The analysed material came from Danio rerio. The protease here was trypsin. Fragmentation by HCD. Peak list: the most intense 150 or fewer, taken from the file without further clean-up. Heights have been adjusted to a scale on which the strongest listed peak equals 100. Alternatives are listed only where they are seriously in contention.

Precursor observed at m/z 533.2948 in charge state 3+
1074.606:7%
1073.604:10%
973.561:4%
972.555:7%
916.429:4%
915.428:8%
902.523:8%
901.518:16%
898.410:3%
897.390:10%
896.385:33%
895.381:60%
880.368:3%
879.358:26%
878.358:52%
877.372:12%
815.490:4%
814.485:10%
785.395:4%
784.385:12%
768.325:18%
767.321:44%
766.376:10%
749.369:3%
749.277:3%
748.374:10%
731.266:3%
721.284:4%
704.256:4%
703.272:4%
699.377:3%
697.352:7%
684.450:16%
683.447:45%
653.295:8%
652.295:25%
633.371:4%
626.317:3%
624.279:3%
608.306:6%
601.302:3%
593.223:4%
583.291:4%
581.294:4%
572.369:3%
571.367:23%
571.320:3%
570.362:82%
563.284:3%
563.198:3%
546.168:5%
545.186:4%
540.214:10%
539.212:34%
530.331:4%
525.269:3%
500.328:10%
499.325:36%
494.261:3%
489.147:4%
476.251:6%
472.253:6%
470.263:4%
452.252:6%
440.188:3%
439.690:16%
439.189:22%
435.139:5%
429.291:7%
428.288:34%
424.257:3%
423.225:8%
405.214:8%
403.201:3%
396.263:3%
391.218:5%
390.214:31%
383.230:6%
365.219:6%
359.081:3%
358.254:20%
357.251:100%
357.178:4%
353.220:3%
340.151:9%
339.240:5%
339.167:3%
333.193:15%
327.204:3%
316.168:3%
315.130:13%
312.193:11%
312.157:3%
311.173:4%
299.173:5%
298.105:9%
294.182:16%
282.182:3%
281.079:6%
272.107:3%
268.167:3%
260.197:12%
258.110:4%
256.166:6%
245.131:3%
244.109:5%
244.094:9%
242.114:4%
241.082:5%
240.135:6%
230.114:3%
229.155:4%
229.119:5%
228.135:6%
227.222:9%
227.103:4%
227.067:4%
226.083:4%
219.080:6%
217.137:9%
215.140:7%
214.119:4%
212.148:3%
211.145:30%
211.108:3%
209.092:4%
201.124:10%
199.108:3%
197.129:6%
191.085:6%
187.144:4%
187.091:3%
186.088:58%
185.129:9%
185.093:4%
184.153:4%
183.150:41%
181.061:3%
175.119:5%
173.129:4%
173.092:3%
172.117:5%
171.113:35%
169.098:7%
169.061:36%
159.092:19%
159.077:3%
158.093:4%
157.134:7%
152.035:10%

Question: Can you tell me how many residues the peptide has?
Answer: It has 16 residues.

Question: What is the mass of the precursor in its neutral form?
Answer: Take the m/z, subtract 1.00728, multiply what remains by 3, and you get 1596.863 Da.

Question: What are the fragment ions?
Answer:
260.20  y2 +LK
357.25  y3 +P
428.29  y4 +A
499.33  y5 +A
570.36  y6 +A
683.45  y7 +L
814.49  y8 +M
901.52  y9 +S
972.56  y10 +A
1073.60  y11 +T
186.09  b2 +GQ
315.13  b3 +E
525.27  b5 +PL
626.32  b6 +T
697.35  b7 +A
784.39  b8 +S
915.43  b9 +M
339.24  y3-H2O
633.37  y13-H2O++
169.06  b2-NH3
298.11  b3-NH3
608.31  b6-H2O
766.38  b8-H2O
158.09  a2
157.13  internal LA-CO
159.08  internal AS
169.10  internal AP
173.09  internal TA
183.15  internal PL-CO
185.13  internal LA
187.14  internal LT-CO
191.09  internal SM-CO
197.13  internal LT-H2O
199.11  internal EP-CO
209.09  internal EP-H2O
211.15  internal PL
214.12  internal AAA
215.14  internal LT
217.14  internal ML-CO
219.08  internal SM
227.10  internal EP
230.11  internal QE-CO
240.14  internal AAP
245.13  internal ML
256.17  internal LAA
258.11  internal QE
282.18  internal APL
294.18  internal PLT-H2O
311.17  internal AAAP
312.19  internal PLT
316.17  internal MLA
327.20  internal LAAA
353.22  internal AAPL
383.23  internal PLTA
403.20  internal ASML
470.26  internal PLTAS
601.30  internal PLTASM
184.15  internal PL-CO iso1
187.09  b2 iso1
212.15  internal PL iso1
358.25  y3 iso1
429.29  y4 iso1
500.33  y5 iso1
571.37  y6 iso1
572.37  y6 iso2
684.45  y7 iso1
785.40  b8 iso1
815.49  y8 iso1
902.52  y9 iso1
916.43  b9 iso1
973.56  y10 iso1
1074.61  y11 iso1

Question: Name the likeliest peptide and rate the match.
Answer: GQEPLTASMLAAAPLK - 99%

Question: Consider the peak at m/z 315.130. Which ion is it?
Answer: The ion observed at m/z 315.130 is b3. It represents the first 3 residues (GQE), charge 1+.